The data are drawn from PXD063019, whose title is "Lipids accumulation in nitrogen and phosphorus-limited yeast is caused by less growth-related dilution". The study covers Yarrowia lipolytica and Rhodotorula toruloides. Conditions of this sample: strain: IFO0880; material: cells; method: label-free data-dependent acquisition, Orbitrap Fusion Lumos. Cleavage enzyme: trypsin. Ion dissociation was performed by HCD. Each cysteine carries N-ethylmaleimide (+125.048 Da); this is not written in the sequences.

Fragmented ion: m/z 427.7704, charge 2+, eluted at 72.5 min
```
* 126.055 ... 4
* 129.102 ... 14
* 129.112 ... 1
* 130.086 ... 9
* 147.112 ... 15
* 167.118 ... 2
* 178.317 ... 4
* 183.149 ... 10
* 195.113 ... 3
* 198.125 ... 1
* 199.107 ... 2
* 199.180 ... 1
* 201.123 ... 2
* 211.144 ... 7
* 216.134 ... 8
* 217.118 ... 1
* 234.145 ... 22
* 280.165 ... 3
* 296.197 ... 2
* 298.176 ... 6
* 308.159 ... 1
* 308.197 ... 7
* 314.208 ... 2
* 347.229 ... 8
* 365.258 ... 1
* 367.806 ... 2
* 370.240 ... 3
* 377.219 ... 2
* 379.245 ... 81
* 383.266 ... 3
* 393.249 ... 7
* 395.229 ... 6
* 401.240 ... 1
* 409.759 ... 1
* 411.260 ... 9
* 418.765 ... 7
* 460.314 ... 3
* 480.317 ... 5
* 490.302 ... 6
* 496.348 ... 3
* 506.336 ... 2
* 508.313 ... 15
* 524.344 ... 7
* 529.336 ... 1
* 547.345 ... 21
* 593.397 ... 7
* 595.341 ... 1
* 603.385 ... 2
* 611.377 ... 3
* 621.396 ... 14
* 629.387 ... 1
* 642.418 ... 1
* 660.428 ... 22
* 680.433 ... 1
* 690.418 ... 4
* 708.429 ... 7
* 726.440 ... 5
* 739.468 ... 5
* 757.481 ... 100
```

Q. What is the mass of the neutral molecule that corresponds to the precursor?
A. 853.526 Da, which is the difference m/z − 1.00728 multiplied by 2.

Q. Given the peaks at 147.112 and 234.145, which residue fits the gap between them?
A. Peak-to-peak difference 87.033; matches serine (S), residue mass 87.032.

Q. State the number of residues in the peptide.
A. Length: 8 residues.

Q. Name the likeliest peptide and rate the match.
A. PPLSILSK
Est. probability: 99%

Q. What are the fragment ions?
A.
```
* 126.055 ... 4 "?"
* 129.102 ... 14 "y1-H2O"
* 129.112 ... 1 "?"
* 130.086 ... 9 "y1-NH3"
* 147.112 ... 15 "y1"
* 167.118 ... 2 "a2"
* 178.317 ... 4 "?"
* 183.149 ... 10 "internal PL-CO"
* 195.113 ... 3 "b2"
* 198.125 ... 1 "?"
* 199.107 ... 2 "?"
* 199.180 ... 1 "?"
* 201.123 ... 2 "internal LS"
* 211.144 ... 7 "internal PL"
* 216.134 ... 8 "y2-H2O"
* 217.118 ... 1 "y2-NH3"
* 234.145 ... 22 "y2"
* 280.165 ... 3 "internal PLS-H2O"
* 296.197 ... 2 "internal LSI-H2O"
* 298.176 ... 6 "internal PLS"
* 308.159 ... 1 "?"
* 308.197 ... 7 "b3"
* 314.208 ... 2 "internal LSI"
* 347.229 ... 8 "y3"
* 365.258 ... 1 "?"
* 367.806 ... 2 "?"
* 370.240 ... 3 "y7-H2O++"
* 377.219 ... 2 "b4-H2O"
* 379.245 ... 81 "y7++"
* 383.266 ... 3 "?"
* 393.249 ... 7 "?"
* 395.229 ... 6 "b4"
* 401.240 ... 1 "internal SILS"
* 409.759 ... 1 "?"
* 411.260 ... 9 "internal PLSI"
* 418.765 ... 7 "prec-H2O++"
* 460.314 ... 3 "y4"
* 480.317 ... 5 "a5"
* 490.302 ... 6 "b5-H2O"
* 496.348 ... 3 "?"
* 506.336 ... 2 "?"
* 508.313 ... 15 "b5"
* 524.344 ... 7 "internal PLSIL"
* 529.336 ... 1 "y5-H2O"
* 547.345 ... 21 "y5"
* 593.397 ... 7 "?"
* 595.341 ... 1 "?"
* 603.385 ... 2 "b6-H2O"
* 611.377 ... 3 "internal PLSILS"
* 621.396 ... 14 "b6"
* 629.387 ... 1 "?"
* 642.418 ... 1 "y6-H2O"
* 660.428 ... 22 "y6"
* 680.433 ... 1 "a7"
* 690.418 ... 4 "b7-H2O"
* 708.429 ... 7 "b7"
* 726.440 ... 5 "?"
* 739.468 ... 5 "y7-H2O"
* 757.481 ... 100 "y7"
```

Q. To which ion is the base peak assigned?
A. That peak, m/z 757.481, is y7: the last 7 residues (PLSILSK), charge 1+.